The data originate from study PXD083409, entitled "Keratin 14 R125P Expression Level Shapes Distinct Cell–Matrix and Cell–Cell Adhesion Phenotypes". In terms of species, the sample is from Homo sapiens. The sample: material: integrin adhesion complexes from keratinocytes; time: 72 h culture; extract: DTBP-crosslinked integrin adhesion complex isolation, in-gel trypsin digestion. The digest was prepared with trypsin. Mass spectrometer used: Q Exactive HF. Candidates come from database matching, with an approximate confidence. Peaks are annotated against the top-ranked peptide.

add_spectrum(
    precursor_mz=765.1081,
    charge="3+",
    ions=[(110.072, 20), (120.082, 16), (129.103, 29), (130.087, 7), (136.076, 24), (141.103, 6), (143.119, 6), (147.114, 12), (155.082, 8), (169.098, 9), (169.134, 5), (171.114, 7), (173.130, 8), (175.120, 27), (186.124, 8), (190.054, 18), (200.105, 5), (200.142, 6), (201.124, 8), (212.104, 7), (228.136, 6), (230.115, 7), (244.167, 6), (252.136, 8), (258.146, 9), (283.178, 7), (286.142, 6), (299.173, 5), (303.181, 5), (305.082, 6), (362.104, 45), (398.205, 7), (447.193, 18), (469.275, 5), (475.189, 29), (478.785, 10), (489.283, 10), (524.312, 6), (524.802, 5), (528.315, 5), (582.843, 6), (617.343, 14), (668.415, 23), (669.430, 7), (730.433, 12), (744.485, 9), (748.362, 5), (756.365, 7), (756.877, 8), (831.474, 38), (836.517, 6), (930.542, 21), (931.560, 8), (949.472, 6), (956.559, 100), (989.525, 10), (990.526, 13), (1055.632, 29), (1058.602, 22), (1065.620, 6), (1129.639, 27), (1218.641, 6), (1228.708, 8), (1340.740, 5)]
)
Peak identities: [(141.103, "b2-H2O++"), (175.120, "y1"), (228.136, "int AGV"), (299.173, "int QVA"), (303.181, "y2"), (398.205, "int PATQ"), (469.275, "b10++"), (489.283, "y4"), (524.312, "b11-H2O++"), (524.802, "b11-NH3++"), (582.843, "b12++"), (617.343, "y5"), (668.415, "b7"), (730.433, "y6"), (831.474, "y7"), (930.542, "y8"), (1058.602, "y9"), (1065.620, "b11"), (1129.639, "y10"), (1228.708, "y11")]
Call: LK[+57.0215]AGVAAPATQVAQVTLQSVQR
Certainty: uncertain, 45%
Other candidates: [+57.0215]-LKAGVAAPATQVAQVTLQSVQR - uncertain, 40%; anything else - outside chance, 15%
The doubt is over which residue is modified.
Source protein: Plectin (PLEC, Q15149)
Neutral mass: 2292.302 Da